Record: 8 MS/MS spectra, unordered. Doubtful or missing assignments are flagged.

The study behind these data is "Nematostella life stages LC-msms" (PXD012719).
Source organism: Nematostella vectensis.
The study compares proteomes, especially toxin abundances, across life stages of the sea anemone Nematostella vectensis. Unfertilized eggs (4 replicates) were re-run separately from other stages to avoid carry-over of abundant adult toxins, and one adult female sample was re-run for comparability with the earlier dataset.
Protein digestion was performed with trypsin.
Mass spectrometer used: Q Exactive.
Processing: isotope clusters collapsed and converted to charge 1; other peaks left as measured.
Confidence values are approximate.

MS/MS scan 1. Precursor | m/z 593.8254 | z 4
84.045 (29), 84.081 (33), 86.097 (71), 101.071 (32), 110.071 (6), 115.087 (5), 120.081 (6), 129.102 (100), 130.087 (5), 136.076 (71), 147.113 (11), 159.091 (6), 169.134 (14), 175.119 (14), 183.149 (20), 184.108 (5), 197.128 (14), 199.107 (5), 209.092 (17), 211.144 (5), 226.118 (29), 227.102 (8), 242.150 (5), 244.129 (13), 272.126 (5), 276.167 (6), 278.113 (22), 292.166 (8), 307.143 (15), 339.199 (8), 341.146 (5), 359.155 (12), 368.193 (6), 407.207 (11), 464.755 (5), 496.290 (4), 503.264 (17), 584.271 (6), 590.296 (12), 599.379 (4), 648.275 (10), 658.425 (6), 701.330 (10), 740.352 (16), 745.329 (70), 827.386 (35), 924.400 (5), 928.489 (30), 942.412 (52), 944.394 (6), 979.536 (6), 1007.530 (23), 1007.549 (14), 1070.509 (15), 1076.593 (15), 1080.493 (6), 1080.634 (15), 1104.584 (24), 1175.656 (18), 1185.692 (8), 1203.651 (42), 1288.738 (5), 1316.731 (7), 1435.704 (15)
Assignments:
147.113  y1 +K
307.143  y2 +C[Carbamidomethyl]
503.264  y4 +PV
590.296  y5 +S
928.489  y8 +PIQ
292.166  b2 +YK
1007.530  b10
1104.584  b11 +P
1203.651  b12 +V
1316.731  b13 +I
129.102  y1-H2O
130.087  y1-NH3
701.330  y6-NH3
979.536  a10
1076.593  a11
1175.656  a12
1288.738  a13
368.193  internal PGGGV
84.045  imm Q-NH3
84.081  imm K-NH3
86.097  imm L/I
101.071  imm Q
136.076  imm Y
Best hit: YKGYKPGGGVPVIQPIQSPVC[Carbamidomethyl]K (confidence 40%)

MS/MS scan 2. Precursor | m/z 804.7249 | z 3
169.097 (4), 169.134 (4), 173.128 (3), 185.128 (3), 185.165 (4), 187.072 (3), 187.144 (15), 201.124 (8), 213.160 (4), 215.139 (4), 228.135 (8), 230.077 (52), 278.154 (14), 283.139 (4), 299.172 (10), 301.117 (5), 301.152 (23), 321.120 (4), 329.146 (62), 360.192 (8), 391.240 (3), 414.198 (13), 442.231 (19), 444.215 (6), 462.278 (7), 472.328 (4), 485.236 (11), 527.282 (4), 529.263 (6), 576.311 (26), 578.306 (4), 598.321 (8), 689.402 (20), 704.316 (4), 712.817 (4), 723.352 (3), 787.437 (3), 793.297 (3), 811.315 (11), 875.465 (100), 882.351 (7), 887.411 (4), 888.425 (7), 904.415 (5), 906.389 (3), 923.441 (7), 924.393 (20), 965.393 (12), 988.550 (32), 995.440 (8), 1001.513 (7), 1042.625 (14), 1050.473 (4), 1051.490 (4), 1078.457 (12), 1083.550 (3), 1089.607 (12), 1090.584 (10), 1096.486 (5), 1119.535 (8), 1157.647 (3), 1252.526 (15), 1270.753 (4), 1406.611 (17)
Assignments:
278.154  y2 +MK
391.240  y3 +L
462.278  y4 +A
576.311  y5 +N
689.402  y6 +I
875.465  y8 +AD
988.550  y9 +L
1089.607  y10 +T
230.077  b2 +[Carbamyl]-DA
329.146  b3 +V
442.231  b4 +L
529.263  b5 +S
887.411  b8 +KDD
444.215  b8++
1050.473  b9 +Y
1252.526  b11 +SD
712.817  b13++ +AT
1083.550  y20-NH3++
1406.611  b13-H2O
301.152  a3
173.128  internal LS-CO
185.128  internal LA
185.165  internal VL-CO
187.072  internal DA
187.144  internal TL-CO
201.124  internal LS
213.160  internal VL
215.139  internal TL
228.135  internal IN
299.172  internal INA
414.198  internal ADIN
Best hit: [Carbamyl]-DAVLSKDDYSDATLADINALMK (confidence 90%)
Share of listed intensity explained: 70%

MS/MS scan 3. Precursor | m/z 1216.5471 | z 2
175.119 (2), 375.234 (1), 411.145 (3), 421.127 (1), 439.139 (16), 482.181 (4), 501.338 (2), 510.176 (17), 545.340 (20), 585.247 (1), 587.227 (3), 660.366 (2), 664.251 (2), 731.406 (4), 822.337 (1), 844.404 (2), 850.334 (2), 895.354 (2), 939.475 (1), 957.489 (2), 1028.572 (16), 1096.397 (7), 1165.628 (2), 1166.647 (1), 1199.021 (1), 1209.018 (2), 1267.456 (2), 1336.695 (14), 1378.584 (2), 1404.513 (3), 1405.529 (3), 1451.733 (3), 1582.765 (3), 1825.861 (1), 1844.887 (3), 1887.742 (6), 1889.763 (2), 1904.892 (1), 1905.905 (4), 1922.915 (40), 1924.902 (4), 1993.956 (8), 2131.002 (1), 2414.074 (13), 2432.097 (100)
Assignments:
175.119  y1 +R
375.234  y3 +VT
545.340  y5 +GI
660.366  y6 +D
731.406  y7 +A
1028.572  y10 +PTV
1165.628  y11 +H
1336.695  y13 +GN
1451.733  y14 +D
1582.765  y15 +M
1825.861  y17 +GW
1922.915  y18 +P
1993.956  y19 +A
2131.002  y20 +H
439.139  b4
510.176  b5 +A
664.251  b7 +PG
850.334  b8 +W
1096.397  b10 +MD
1267.456  b12 +GN
1404.513  b13 +H
1887.742  b18
1904.892  y18-H2O
1905.905  y18-NH3
421.127  b4-H2O
411.145  a4
482.181  a5
822.337  a8
2432.097  precursor
587.227  internal PGWMD
Best hit: C[Pyro-carbamidomethyl]GTHAPGWMDGNHPTVADGIVTR (confidence 70%)

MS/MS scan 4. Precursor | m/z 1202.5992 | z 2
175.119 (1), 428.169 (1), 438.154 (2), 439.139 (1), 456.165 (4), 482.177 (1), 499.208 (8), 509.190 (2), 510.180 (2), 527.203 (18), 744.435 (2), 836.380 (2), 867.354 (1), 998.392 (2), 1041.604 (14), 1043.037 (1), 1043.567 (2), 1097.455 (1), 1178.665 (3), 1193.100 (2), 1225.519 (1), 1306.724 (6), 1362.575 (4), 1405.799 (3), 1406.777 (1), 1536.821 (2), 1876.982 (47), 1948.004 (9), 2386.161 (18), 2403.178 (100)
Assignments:
175.119  y1 +R
744.435  y7
1041.604  y10 +PTV
1178.665  y11 +H
1306.724  y13 +GA
1405.799  y14 +V
1536.821  y15 +M
1876.982  y18 +PGW
1948.004  y19 +A
1043.037  y20++ +H
456.165  b4
527.203  b5 +A
867.354  b8 +PGW
998.392  b9 +M
1097.455  b10 +V
1225.519  b12 +GA
1362.575  b13 +H
438.154  b4-H2O
509.190  b5-H2O
428.169  a4
499.208  a5
1193.100  precursor-H2O++
2403.178  precursor
Best hit: C[Carbamidomethyl]GTHAPGWMVGAHPTVAQGLVTR via the M+1 peak (confidence 45%); else C[Carbamidomethyl]GTHAPGWMVGAHPTVAQGIVTR via the M+1 peak (confidence 45%)

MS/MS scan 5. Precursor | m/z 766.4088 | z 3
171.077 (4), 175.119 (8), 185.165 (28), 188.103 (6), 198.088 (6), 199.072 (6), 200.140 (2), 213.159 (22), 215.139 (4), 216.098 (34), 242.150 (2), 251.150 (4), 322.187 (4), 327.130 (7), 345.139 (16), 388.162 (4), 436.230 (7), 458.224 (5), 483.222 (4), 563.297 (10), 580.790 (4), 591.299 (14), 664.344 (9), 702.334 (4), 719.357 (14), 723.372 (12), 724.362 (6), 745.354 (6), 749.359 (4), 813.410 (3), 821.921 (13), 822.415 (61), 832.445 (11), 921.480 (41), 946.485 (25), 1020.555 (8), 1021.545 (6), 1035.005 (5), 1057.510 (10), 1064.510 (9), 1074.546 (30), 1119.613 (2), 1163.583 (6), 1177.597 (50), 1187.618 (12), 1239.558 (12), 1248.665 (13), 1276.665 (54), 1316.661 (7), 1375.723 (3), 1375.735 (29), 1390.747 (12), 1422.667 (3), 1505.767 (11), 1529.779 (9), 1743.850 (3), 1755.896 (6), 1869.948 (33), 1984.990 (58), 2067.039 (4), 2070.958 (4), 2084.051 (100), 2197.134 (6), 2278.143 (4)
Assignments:
175.119  y1 +R
563.297  y5
664.344  y6 +T
822.415  y8 +GT
921.480  y9 +V
1020.555  y10 +V
1119.613  y11 +V
1390.747  y13 +RD
1505.767  y14 +D
821.921  y15++ +H
1755.896  y16 +L
1869.948  y17 +N
1984.990  y18 +D
2084.051  y19 +V
2197.134  y20 +L
213.159  b2 +VL
1177.597  b10
1276.665  b11 +V
1375.735  b12 +V
813.410  y15-NH3++
2067.039  y19-NH3
580.790  b10-NH3++
185.165  a2
1248.665  a11
251.150  internal LH
Best hit: VLVDNLHDRDVVVGTTGMLSR via the M+1 peak (confidence 99%)
Share of listed intensity explained: 64%; Protein's organism: Nematostella vectensis

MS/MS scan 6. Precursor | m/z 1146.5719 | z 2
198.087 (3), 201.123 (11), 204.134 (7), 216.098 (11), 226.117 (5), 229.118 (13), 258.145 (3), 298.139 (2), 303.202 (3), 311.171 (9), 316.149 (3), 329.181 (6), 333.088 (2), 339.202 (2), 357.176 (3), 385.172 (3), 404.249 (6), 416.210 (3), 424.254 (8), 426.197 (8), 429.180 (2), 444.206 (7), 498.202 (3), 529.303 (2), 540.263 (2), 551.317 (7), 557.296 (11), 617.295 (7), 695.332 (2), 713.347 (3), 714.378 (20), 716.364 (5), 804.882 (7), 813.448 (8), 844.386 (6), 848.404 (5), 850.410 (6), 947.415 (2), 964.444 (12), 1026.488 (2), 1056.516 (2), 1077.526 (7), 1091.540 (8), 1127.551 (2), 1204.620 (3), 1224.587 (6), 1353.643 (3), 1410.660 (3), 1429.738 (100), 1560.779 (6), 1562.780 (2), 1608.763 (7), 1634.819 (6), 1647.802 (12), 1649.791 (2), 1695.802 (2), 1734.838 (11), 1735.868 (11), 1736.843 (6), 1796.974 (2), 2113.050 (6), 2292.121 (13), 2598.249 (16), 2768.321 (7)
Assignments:
204.134  y2 +GK
303.202  y3 +V
404.249  y4 +T
551.317  y5 +F
714.378  y6 +Y
813.448  y7 +V
1091.540  y9 +YD
1204.620  y10 +L
1429.738  y12 +PQ
1560.779  y13 +M
1647.802  y14 +S
1734.838  y15 +S
229.118  b2 +DL
316.149  b3 +S
444.206  b4 +Q
557.296  b5 +L
298.139  b3-H2O
426.197  b4-H2O
540.263  b5-NH3
713.347  b7-H2O
844.386  b8-H2O
201.123  a2
416.210  a4
198.087  internal SQ-H2O
216.098  internal SQ
226.117  internal PQ
258.145  internal TVG
311.171  internal LSQ-H2O
329.181  internal LSQ
339.202  internal PQL
617.295  internal PQLYD
716.364  internal PQLYDV
Best hit: DLSQLSSMPQLYDVYFTVGK via the M+1 peak (confidence 99%)
Share of listed intensity explained: 65%; Protein's organism: Nematostella vectensis

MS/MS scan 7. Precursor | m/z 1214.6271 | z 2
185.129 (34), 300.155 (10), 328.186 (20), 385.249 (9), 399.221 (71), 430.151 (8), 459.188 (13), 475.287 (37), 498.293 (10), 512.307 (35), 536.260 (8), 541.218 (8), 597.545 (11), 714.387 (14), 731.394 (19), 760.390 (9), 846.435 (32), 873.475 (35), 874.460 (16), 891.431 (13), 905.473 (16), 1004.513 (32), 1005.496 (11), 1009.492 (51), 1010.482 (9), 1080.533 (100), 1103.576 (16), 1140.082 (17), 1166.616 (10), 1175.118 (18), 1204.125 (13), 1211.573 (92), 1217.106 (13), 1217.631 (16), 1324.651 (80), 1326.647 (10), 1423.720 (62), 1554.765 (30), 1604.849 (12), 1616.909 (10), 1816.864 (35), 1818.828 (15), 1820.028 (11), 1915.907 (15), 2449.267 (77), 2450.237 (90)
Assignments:
475.287  y4
731.394  y6 +QQ
846.435  y7 +D
1009.492  y8 +Y
1080.533  y9 +A
1211.573  y10 +M
1324.651  y11 +I
1423.720  y12 +V
1554.765  y13 +M
1816.864  y15 +DF
1915.907  y16 +V
185.129  b2 +AI
399.221  b4 +VD
512.307  b5 +I
873.475  b8 +VDF
1004.513  b9 +M
1103.576  b10 +V
714.387  y6-NH3
328.186  internal IVD
Best hit: AIVDIVDFMVIMAYDQQSQIK via the M+1 peak (confidence 90%)
Share of listed intensity explained: 64%; Protein's organism: Nematostella vectensis

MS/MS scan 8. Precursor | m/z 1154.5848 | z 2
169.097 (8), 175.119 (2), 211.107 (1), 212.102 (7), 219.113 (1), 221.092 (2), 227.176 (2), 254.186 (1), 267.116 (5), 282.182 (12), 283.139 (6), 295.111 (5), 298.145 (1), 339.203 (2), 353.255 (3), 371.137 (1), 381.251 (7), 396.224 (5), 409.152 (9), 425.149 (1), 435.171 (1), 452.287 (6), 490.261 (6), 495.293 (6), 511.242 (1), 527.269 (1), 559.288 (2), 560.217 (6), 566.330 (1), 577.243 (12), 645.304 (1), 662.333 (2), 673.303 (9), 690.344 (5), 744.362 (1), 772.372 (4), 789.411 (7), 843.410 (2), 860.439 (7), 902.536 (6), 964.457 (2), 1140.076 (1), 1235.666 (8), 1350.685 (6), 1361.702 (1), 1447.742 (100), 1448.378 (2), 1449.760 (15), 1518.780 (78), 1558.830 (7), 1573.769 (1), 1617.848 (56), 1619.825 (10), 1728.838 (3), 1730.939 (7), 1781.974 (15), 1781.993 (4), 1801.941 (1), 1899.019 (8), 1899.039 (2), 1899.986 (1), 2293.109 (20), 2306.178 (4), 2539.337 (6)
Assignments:
175.119  y1 +R
490.261  y4 +SVE
902.536  y8
1235.666  y11 +AFD
1350.685  y12 +D
1447.742  y13 +P
1518.780  y14 +A
1617.848  y15 +V
1730.939  y16 +I
1899.019  y18 +PA
295.111  b2 +YM
409.152  b3 +N
577.243  b5 +PA
860.439  b8 +IVA
560.217  b5-NH3
673.303  b6-NH3
772.372  b7-NH3
843.410  b8-NH3
267.116  a2
169.097  internal PA
212.102  internal NP
219.113  internal AF
282.182  internal PAI
283.139  internal NPA
381.251  internal PAIV
396.224  internal NPAI
452.287  internal PAIVA
Best hit: YMNPAIVAPDAFDIVSISVER via the M+1 peak (confidence 99%)
Share of listed intensity explained: 73%; Protein's organism: Nematostella vectensis